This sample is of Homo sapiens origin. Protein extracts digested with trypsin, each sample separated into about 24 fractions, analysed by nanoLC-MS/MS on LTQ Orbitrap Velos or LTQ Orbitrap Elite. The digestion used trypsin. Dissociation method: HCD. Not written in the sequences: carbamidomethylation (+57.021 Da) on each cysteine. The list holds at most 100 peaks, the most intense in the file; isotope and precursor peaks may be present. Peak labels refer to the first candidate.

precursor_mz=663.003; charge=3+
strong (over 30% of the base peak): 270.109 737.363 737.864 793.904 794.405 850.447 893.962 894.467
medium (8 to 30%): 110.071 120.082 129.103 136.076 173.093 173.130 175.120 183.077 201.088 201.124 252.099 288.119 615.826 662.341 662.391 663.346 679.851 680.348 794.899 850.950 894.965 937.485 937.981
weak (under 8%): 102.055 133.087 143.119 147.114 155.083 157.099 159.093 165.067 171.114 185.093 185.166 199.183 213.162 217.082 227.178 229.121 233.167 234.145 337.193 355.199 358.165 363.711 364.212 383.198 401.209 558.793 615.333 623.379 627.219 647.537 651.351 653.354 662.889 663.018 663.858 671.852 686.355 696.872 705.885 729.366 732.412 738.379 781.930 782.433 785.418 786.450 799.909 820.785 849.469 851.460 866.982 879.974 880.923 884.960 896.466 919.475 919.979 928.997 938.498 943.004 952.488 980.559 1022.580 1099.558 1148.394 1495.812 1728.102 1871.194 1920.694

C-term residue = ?
R, arginine.

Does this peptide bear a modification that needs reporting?
Yes. Modification(s): acetylation on the N-terminus.

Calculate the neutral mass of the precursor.
1985.987 Da, the result of (m/z minus 1.00728) times 3.

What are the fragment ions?
175.120 (y1 +R) | 363.711 (y5++) | 558.793 (y8++ +FQD) | 615.333 (y9++ +L) | 679.851 (y10++ +E) | 737.363 (y11++ +D) | 793.904 (y12++ +I) | 850.447 (y13++ +I) | 893.962 (y14++ +S) | 937.485 (y15++ +S) | 201.088 (b2 +[Acetyl]-AS) | 288.119 (b3 +S) | 401.209 (b4 +I) | 355.199 (y5-NH3++) | 884.960 (y14-H2O++) | 183.077 (b2-H2O) | 270.109 (b3-H2O) | 383.198 (b4-H2O) | 173.093 (a2) | 173.130 (internal-SI-CO) | 199.183 (internal-II-CO) | 201.124 (internal-SI) | 227.178 (internal-II) | 229.121 (internal-ID) | 358.165 (internal-IDE) | 102.055 (Imm-E) | 120.082 (Imm-F) | 364.212 (y5++ isotope) | 680.348 (y10++ isotope) | 737.864 (y11++ isotope) | 794.405 (y12++ isotope) | 850.950 (y13++ isotope) | 894.467 (y14++ isotope) | 894.965 (y14++ 2nd isotope) | 937.981 (y15++ isotope)

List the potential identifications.
[Acetyl]-ASSIIDELFQDRFFTR - confident

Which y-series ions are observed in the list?
y1, y5, y8, y9, y10, y11, y12, y13, y14 and y15.